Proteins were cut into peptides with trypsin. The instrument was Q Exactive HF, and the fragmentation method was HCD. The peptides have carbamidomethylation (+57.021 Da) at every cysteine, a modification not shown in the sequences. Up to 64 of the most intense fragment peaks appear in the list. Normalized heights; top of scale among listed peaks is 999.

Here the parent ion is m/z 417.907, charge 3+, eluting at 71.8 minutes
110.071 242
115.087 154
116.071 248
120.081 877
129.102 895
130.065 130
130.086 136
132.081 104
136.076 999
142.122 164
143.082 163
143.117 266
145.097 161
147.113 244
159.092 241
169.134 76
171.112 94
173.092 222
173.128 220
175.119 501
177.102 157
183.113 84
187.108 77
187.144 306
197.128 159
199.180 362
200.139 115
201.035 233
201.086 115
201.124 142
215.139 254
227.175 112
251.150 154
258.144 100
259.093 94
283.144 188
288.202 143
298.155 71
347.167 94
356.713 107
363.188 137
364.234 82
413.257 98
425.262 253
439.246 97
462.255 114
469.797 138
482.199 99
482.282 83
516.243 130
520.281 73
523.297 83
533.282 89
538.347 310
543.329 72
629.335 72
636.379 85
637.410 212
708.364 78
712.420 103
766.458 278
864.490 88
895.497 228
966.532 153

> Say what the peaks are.
mz,ion
110.071,immonium H
175.119,y1
187.144,a2
197.128,b2-18
215.139,b2
288.202,y2
364.234,internal LHL
425.262,y3
439.246,y7-18(2+)
538.347,y4
637.410,y5
766.458,y6
895.497,y7
966.532,y8

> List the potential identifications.
1. LTAAEEVLHLR 0.99

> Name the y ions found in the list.
y1, y2, y3, y4, y5, y6, y7 and y8.